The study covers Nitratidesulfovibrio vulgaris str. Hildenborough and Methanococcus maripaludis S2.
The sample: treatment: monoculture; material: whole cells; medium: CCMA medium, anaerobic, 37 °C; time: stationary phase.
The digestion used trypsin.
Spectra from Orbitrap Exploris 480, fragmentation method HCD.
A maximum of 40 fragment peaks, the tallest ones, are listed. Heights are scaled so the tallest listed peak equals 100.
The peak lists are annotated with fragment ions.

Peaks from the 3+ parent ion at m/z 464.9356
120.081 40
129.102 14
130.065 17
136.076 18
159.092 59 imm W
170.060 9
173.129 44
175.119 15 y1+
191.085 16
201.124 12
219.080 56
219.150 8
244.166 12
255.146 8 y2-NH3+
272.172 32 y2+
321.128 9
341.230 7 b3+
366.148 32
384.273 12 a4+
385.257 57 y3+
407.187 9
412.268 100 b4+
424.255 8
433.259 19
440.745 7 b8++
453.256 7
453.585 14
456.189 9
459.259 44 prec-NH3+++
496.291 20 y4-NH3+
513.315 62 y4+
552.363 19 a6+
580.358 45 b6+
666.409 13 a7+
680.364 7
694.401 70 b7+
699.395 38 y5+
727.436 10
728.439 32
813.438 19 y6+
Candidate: RLAAPANWQLPR
Estimated confidence: 99%
Runners-up: none found
Elemental formula: C63H101N21O15; Calculated monoisotopic mass: 1391.7786 Da; Share of listed intensity explained: 61%; Cleavages seen: 8 of 11; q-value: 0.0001; Source protein: Small ribosomal subunit protein eS4 (rps4e, P62428); Residues: 12-23